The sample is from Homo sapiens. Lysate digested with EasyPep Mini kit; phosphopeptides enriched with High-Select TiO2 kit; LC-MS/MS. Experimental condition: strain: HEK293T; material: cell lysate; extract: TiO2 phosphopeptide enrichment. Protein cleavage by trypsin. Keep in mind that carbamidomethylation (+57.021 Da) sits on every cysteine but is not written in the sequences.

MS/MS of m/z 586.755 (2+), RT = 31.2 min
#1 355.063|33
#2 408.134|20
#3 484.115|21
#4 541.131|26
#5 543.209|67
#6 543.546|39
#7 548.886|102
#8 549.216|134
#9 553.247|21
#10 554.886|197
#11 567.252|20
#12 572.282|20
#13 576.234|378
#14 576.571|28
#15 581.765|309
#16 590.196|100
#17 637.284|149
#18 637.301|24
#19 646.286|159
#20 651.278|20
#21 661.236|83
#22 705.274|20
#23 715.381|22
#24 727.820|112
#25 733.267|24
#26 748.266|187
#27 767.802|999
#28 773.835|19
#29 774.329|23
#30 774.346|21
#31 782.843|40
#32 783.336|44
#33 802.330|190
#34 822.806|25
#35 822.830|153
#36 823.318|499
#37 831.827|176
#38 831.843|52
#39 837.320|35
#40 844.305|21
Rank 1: (-17.03)-QSLISAGDY(+79.97)R (90%)
PTMs: cyclisation to pyroglutamate on the N-terminus and phosphorylation on Y9
Calculated monoisotopic mass: 1171.4911 Da
Intensity explained: 8%
Protein match: SWI/SNF-related matrix-associated actin-dependent regulator of chromatin subfamily A member 1 (SMARCA1, P28370)
Residues: 136-145
Protein's organism: Homo sapiens
Peak assignments:
#1 355.063|33 [n/a]
#2 408.134|20 [n/a]
#3 484.115|21 [n/a]
#4 541.131|26 [n/a]
#5 543.209|67 [n/a]
#6 543.546|39 [n/a]
#7 548.886|102 [n/a]
#8 549.216|134 [n/a]
#9 553.247|21 [n/a]
#10 554.886|197 [n/a]
#11 567.252|20 [n/a]
#12 572.282|20 [n/a]
#13 576.234|378 [n/a]
#14 576.571|28 [n/a]
#15 581.765|309 [n/a]
#16 590.196|100 [y4]
#17 637.284|149 [n/a]
#18 637.301|24 [n/a]
#19 646.286|159 [n/a]
#20 651.278|20 [n/a]
#21 661.236|83 [y5]
#22 705.274|20 [n/a]
#23 715.381|22 [n/a]
#24 727.820|112 [n/a]
#25 733.267|24 [n/a]
#26 748.266|187 [y6]
#27 767.802|999 [n/a]
#28 773.835|19 [n/a]
#29 774.329|23 [n/a]
#30 774.346|21 [n/a]
#31 782.843|40 [n/a]
#32 783.336|44 [n/a]
#33 802.330|190 [n/a]
#34 822.806|25 [n/a]
#35 822.830|153 [n/a]
#36 823.318|499 [n/a]
#37 831.827|176 [n/a]
#38 831.843|52 [n/a]
#39 837.320|35 [n/a]
#40 844.305|21 [n/a]